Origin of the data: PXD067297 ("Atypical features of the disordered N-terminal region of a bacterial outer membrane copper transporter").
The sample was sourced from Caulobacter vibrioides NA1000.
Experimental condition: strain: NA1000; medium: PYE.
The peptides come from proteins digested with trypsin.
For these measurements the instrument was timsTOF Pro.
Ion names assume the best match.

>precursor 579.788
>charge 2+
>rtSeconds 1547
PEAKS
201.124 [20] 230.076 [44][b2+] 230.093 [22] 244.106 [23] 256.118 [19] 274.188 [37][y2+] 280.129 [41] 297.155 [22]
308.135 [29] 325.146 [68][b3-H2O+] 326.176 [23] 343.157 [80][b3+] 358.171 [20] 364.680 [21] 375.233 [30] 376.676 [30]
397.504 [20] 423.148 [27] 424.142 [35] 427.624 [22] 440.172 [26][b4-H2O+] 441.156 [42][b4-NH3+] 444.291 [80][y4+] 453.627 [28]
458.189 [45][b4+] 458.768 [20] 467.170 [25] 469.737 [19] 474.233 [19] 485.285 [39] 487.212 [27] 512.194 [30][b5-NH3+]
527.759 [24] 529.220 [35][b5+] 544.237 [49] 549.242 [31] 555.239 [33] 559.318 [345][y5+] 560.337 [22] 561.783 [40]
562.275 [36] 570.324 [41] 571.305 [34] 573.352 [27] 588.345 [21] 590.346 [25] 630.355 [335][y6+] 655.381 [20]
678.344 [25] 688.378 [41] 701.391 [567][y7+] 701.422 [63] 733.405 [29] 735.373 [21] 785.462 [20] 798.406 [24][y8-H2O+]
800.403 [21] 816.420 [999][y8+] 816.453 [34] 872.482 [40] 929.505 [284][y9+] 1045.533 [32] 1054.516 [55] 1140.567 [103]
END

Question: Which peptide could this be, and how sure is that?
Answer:
1. NDLDAADAVVR: very high, 99%

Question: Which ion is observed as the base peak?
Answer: The ion y8+ accounts for m/z 816.420: the last 8 residues (DAADAVVR), charge 1+.